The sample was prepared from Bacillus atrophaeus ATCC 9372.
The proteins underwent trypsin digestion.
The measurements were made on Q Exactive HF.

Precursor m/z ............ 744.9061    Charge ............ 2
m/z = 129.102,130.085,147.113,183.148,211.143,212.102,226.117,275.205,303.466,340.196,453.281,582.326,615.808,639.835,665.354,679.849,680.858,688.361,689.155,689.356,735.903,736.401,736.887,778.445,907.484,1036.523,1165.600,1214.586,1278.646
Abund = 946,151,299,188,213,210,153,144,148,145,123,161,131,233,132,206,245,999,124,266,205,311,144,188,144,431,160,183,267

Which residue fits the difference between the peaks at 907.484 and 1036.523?
The residue matching the gap of 129.039 is glutamate (E), residue mass 129.043.

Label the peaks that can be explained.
{"y1 +K": 147.113, "y2 +K": 275.205, "y5 +NEF": 665.354, "y6 +L": 778.445, "y7 +E": 907.484, "y8 +E": 1036.523, "y10 +NK": 1278.646, "y10(2+)": 639.835, "y11(2+) +P": 688.361, "b2 +LP": 211.143, "b4 +NK": 453.281, "b5 +E": 582.326, "b10": 1214.586, "y1-18": 129.102, "y1-17": 130.085, "y11-17(2+)": 679.849, "a2": 183.148, "precursor-18(2+)": 735.903, "precursor-17(2+)": 736.401, "int PN": 212.102, "int PNK": 340.196}

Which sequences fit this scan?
{"LPNKEELNEFKK": "99%"}

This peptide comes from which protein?
Citrate synthase (BATR1942_12355, A0ABM5LZZ4), residues 53 to 64.